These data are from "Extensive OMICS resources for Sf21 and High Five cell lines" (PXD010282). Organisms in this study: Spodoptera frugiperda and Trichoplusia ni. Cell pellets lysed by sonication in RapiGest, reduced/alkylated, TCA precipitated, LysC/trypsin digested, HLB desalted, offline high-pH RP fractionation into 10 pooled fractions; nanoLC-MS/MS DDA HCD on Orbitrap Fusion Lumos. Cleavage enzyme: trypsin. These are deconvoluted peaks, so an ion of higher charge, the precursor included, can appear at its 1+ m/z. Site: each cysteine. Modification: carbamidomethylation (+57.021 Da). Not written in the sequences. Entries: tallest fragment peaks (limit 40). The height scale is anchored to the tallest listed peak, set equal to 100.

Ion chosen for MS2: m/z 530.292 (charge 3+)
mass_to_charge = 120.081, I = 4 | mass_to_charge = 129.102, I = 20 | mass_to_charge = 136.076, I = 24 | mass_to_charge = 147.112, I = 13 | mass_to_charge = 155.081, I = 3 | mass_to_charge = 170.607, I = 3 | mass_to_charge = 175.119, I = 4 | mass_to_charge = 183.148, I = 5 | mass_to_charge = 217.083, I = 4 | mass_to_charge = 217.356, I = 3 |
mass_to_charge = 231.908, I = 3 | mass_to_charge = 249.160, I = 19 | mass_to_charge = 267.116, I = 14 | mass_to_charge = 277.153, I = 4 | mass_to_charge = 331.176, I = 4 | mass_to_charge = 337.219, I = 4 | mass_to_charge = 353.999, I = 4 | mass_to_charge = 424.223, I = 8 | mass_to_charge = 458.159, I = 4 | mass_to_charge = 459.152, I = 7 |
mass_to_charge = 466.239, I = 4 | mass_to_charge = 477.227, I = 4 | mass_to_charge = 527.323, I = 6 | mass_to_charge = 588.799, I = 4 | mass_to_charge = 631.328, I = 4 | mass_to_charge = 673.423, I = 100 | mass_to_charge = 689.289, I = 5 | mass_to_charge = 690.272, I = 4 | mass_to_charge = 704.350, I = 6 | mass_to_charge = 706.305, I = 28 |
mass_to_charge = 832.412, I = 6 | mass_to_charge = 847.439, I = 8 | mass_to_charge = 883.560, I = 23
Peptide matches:
1. LYEADNPLPTSLKK: high
PTMs: none
Calculated mass: 1587.8508 Da
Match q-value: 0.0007
Interpreted peaks:
129.102,y1-H2O
136.076,Imm-Y
147.112,y1
249.160,a2
277.153,b2
337.219,y6²⁺
477.227,b4
673.423,y6
706.305,b6
883.560,y8